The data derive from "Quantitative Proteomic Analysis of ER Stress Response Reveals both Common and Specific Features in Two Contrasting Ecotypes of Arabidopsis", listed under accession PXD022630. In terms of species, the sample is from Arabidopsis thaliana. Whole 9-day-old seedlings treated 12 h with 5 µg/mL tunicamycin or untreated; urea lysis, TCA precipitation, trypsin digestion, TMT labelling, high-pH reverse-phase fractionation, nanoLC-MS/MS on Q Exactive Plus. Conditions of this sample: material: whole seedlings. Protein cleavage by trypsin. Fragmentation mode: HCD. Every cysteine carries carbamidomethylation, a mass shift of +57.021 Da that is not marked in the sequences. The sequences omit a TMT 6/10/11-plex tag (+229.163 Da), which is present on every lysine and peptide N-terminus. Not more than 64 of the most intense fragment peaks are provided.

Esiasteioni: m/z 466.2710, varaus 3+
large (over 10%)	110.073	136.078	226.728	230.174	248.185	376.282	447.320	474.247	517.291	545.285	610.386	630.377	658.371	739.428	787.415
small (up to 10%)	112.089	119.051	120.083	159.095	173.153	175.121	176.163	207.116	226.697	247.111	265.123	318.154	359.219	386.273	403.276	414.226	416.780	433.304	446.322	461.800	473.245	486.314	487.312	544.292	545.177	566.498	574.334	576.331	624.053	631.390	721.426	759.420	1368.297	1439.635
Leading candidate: EDAIEYAK - confident, 99%
PTMs: only the fixed ones
Chemical formula: C57[13C]8H103N11[15N]2O20
Mass error: +18.6 ppm
Matched intensity: 80%
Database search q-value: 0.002
Order taken from the database: none
Labelled peaks: 376.28 [y1], 447.32 [y2], 610.39 [y3], 739.43 [y4], 359.22 [b1], 474.25 [b2], 545.29 [b3], 658.37 [b4], 787.42 [b5], 721.43 [y4-H2O], 517.29 [a3], 630.38 [a4], 759.42 [a5], 136.08 [immonium Y], 230.17 [whole tag], 631.39 [a4 iso1]